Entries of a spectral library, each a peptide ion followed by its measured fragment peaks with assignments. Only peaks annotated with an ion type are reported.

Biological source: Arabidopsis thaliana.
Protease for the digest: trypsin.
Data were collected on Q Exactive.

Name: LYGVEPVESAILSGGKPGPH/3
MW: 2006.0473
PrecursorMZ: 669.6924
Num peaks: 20
334.175 28 b(3)
407.208 54 y(4)
413.203 8 int(PVES)
449.201 5 int(YGVE)
484.241 19 int(PVESA)
562.290 4 b(5)
592.318 5 y(6)
649.344 37 y(7)
723.391 46 y(15) 2+
736.383 100 y(8)
778.901 12 y(16)-H2O 2+
787.911 28 y(16) 2+
849.457 94 y(9)
865.957 12 y(18) 2+
962.547 37 y(10)
1033.575 24 y(11)
1045.523 8 b(10)
1120.613 41 y(12)
1249.654 44 y(13)
1445.774 34 y(15)
Match confidence: 99%

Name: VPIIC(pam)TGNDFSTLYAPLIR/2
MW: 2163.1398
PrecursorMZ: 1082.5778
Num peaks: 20
310.211 8 b(3)
423.294 4 b(4)
569.375 7 y(5)
597.341 2 b(5)
656.341 1 int(PIIC(pam)TG)
732.446 8 y(6)
845.525 3 y(7)
946.576 3 y(8)
1033.044 4 y(18) 2+
1033.596 9 y(9)
1180.669 18 y(10)
1295.697 4 y(11)
1409.746 10 y(12)
1466.766 32 y(13)
1550.760 3 y(14)-NH3
1567.813 57 y(14)
1724.835 5 y(15)-NH3
1741.859 100 y(15)
1854.943 44 y(16)
1968.015 17 y(17)
Match confidence: 90%